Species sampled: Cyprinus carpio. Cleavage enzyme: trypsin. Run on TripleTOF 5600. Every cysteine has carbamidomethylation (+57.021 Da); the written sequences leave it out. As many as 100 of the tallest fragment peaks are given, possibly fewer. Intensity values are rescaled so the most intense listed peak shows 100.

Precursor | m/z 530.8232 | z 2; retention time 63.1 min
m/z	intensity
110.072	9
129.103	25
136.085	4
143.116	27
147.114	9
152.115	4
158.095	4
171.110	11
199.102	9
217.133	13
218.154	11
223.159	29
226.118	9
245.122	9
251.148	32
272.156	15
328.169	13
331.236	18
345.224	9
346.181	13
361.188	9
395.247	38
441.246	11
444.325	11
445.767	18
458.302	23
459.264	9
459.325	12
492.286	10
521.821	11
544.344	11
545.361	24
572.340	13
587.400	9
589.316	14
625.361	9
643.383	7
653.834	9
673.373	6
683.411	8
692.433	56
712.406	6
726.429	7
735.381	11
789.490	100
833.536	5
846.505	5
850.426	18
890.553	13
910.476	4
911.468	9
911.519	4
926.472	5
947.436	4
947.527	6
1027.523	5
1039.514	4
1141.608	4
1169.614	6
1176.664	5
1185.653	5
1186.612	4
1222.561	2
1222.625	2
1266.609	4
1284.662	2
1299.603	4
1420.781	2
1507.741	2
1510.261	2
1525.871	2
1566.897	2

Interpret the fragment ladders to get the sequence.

The neutral mass of the precursor (m/z 530.8232, 2+) is 1059.632 Da.

y ladder, read from the C-terminal end, beginning with water plus a proton (19.018):
y1 147.114: +128.096 = K
y2 218.154: +71.040 = A
y3 331.236: +113.082 = L/I
y4 444.325: +113.089 = L/I
y5 545.361: +101.036 = T
y6 692.433: +147.072 = F
y7 789.490: +97.057 = P
MH+ exceeds the last y ion by 271.15, corresponding to a gap that this step does not resolve

The b series goes from the N-terminus, and its starting value is a proton (1.007):
b2 171.110: +170.103 = a gap that could be A + V, or G + L/I
b3 272.156: +101.046 = T

Reading, N- to C-terminus: [gap 170.103]TPFTLLAK (unresolved stretches are given as masses). I and L are not distinguished.

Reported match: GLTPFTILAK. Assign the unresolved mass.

GL accounts for the 170.103 gap (calc. 170.106).
Peptide mass: 1059.633 Da (calculated).

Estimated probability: 99%
Assignments:
m/z 789.490: y7
m/z 692.433: y6
m/z 395.247: y7(2+)
m/z 143.116: a2
m/z 129.103: y1-H2O
m/z 545.361: y5
m/z 445.767: y8(2+)
m/z 331.236: y3
m/z 272.156: b3
m/z 572.340: internal PFTIL
m/z 171.110: b2
m/z 218.154: y2
m/z 444.325: y4
m/z 521.821: precursor-H2O(2+)
m/z 147.114: y1
m/z 459.264: internal LTPF
m/z 643.383: internal PFTILA
m/z 712.406: b7-H2O